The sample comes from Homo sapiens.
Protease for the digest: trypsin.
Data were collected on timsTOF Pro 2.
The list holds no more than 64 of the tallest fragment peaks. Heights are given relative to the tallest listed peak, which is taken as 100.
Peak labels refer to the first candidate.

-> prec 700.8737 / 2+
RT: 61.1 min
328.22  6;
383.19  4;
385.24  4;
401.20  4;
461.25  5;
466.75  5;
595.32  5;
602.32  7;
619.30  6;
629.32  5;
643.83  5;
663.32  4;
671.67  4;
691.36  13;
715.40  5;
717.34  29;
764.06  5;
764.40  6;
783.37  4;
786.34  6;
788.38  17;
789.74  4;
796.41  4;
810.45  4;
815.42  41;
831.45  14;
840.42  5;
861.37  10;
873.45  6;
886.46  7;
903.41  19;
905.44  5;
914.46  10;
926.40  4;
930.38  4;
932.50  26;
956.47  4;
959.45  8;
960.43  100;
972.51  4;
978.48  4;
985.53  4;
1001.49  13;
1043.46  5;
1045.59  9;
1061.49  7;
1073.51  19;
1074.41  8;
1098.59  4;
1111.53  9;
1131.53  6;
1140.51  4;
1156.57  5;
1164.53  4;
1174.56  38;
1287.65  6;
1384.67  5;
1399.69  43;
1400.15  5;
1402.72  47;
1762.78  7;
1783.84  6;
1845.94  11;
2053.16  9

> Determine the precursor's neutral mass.
Neutral mass: 1399.733 Da; formula: (m/z − 1.00728) × 2.

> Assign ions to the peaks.
b3 328.22 | int. LTIG 385.24 | y5 602.32 | y6 717.34 | y7 788.38 | y8 903.41 | y9 960.43 | y10 1073.51 | y11 1174.56 | y12 1287.65

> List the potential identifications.
#1 LLTIGDAN[+0.9840]GEIQR (0.99)